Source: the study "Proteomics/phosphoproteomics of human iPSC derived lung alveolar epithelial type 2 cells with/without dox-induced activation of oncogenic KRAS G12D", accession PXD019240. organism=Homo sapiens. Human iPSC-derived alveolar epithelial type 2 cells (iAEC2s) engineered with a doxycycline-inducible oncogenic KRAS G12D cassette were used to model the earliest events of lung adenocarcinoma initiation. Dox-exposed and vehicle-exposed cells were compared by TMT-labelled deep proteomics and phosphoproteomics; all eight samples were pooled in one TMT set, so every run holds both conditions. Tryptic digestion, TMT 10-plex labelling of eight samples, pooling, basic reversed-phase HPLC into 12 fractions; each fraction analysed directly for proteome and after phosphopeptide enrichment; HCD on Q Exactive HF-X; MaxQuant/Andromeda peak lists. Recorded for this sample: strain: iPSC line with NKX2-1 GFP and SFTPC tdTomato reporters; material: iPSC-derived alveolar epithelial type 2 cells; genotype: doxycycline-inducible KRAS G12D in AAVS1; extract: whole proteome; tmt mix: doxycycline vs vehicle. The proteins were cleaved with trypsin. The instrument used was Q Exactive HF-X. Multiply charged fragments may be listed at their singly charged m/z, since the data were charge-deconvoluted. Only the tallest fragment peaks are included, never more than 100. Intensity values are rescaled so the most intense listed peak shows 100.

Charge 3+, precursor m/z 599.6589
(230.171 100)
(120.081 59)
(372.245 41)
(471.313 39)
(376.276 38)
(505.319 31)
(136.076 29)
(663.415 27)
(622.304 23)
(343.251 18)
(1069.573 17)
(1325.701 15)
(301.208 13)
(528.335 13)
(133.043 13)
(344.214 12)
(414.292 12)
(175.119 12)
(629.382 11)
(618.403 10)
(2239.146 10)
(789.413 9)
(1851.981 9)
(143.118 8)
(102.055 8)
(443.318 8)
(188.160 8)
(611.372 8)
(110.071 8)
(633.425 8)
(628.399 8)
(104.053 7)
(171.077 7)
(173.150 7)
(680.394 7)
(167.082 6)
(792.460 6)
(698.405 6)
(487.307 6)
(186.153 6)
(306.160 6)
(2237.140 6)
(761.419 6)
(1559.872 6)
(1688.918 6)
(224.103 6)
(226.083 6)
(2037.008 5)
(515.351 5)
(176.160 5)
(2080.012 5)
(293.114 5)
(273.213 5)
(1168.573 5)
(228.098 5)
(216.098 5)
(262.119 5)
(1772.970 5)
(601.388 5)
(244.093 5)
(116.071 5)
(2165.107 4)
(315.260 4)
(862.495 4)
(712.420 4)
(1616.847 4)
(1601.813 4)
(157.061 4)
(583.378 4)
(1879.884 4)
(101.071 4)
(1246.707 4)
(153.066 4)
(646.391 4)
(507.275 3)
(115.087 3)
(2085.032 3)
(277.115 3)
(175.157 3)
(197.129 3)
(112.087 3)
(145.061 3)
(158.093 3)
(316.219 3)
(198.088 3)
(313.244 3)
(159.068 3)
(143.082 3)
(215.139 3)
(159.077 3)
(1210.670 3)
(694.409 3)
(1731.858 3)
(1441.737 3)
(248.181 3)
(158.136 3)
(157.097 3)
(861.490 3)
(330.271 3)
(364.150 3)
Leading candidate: (tmt)-LANTC(cam)FNEIEK(tmt) (prob. 99%)
Formula: C73[13C]8H131N17[15N]2O24S | Precursor mass error: +0.3 ppm | Intensity explained: 38% | Bond coverage: 9 of 10 | Species: Homo sapiens | Neutral mass: 1795.955 Da
Peak annotations: {"102.055": "E immonium", "120.081": "F immonium", "133.043": "C(cam) immonium", "230.171": "cleaved tag", "315.260": "a1", "343.251": "b1", "376.276": "y1", "414.292": "b2", "487.307": "y2-H2O", "505.319": "y2", "528.335": "b3", "601.388": "a4", "611.372": "b4-H2O", "618.403": "y3", "629.382": "b4", "761.419": "a5", "789.413": "b5", "861.490": "y5"}